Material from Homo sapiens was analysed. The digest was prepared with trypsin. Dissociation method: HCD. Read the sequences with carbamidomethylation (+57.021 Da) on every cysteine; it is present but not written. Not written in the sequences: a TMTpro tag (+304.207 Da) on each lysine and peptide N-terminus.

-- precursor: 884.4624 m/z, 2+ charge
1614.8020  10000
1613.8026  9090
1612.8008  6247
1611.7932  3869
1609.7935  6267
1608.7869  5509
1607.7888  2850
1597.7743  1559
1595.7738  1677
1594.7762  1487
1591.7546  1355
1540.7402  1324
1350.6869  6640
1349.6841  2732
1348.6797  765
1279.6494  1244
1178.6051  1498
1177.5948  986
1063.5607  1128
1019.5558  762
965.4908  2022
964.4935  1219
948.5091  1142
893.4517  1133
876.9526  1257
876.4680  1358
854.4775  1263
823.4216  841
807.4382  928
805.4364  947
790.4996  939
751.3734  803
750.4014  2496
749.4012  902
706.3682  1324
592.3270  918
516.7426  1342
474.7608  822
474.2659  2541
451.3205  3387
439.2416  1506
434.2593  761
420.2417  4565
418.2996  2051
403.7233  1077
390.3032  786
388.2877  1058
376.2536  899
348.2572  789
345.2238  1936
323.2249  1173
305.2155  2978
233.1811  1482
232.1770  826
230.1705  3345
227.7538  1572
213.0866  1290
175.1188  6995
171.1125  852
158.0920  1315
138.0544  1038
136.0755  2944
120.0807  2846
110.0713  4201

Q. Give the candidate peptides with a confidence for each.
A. DATNVAAAFEEAVR 0.99

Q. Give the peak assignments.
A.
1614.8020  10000 [unknown]
1613.8026  9090 [unknown]
1612.8008  6247 [unknown]
1611.7932  3869 [unknown]
1609.7935  6267 [unknown]
1608.7869  5509 [unknown]
1607.7888  2850 [unknown]
1597.7743  1559 [unknown]
1595.7738  1677 [unknown]
1594.7762  1487 [unknown]
1591.7546  1355 [unknown]
1540.7402  1324 [unknown]
1350.6869  6640 [unknown]
1349.6841  2732 [unknown]
1348.6797  765 [y13]
1279.6494  1244 [unknown]
1178.6051  1498 [unknown]
1177.5948  986 [unknown]
1063.5607  1128 [unknown]
1019.5558  762 [unknown]
965.4908  2022 [unknown]
964.4935  1219 [unknown]
948.5091  1142 [unknown]
893.4517  1133 [unknown]
876.9526  1257 [unknown]
876.4680  1358 [b6]
854.4775  1263 [unknown]
823.4216  841 [unknown]
807.4382  928 [unknown]
805.4364  947 [b5]
790.4996  939 [unknown]
751.3734  803 [unknown]
750.4014  2496 [unknown]
749.4012  902 [unknown]
706.3682  1324 [b4]
592.3270  918 [b3]
516.7426  1342 [unknown]
474.7608  822 [unknown]
474.2659  2541 [y4]
451.3205  3387 [unknown]
439.2416  1506 [unknown]
434.2593  761 [unknown]
420.2417  4565 [b1]
418.2996  2051 [unknown]
403.7233  1077 [unknown]
390.3032  786 [unknown]
388.2877  1058 [unknown]
376.2536  899 [unknown]
348.2572  789 [unknown]
345.2238  1936 [y3]
323.2249  1173 [unknown]
305.2155  2978 [intact tag]
233.1811  1482 [unknown]
232.1770  826 [unknown]
230.1705  3345 [unknown]
227.7538  1572 [unknown]
213.0866  1290 [unknown]
175.1188  6995 [y1]
171.1125  852 [unknown]
158.0920  1315 [y1-NH3]
138.0544  1038 [unknown]
136.0755  2944 [unknown]
120.0807  2846 [Imm-F]
110.0713  4201 [unknown]

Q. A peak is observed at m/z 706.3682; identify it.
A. The ion observed at m/z 706.3682 is b4. It represents the first 4 residues (DATN), charge 1+.

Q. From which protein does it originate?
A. Ras-related protein Rab-9A (RAB9A, P51151), residues 157 to 170.